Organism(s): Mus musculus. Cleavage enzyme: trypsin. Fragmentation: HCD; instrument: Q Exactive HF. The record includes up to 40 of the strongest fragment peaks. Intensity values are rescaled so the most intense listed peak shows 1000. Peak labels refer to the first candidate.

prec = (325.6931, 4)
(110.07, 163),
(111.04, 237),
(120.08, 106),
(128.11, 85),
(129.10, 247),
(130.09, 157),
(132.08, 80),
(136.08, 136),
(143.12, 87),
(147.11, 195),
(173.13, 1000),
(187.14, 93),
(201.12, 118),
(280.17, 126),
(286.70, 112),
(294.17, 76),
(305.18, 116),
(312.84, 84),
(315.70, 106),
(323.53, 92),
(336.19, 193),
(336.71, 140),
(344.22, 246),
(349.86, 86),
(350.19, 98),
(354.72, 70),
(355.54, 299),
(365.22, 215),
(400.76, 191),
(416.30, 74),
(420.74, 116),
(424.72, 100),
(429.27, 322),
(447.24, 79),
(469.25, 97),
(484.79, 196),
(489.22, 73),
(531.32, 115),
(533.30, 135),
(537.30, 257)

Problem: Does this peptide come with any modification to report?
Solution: Nope.

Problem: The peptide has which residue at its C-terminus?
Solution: Lysine (K)

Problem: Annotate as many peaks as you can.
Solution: 129.10 [y1-H2O+] | 130.09 [y1-NH3+] | 147.11 [y1+] | 173.13 [a2+] | 201.12 [b2+] | 286.70 [y4++] | 344.22 [y5++] | 400.76 [y6++] | 416.30 [y3+] | 429.27 [y7++] | 484.79 [y8-NH3++]

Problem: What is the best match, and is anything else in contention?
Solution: SINQGLDRLRK (99%)

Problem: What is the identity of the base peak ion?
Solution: That's a2+ at m/z 173.13, in other words the first 2 residues (SI), charge 1+, minus CO.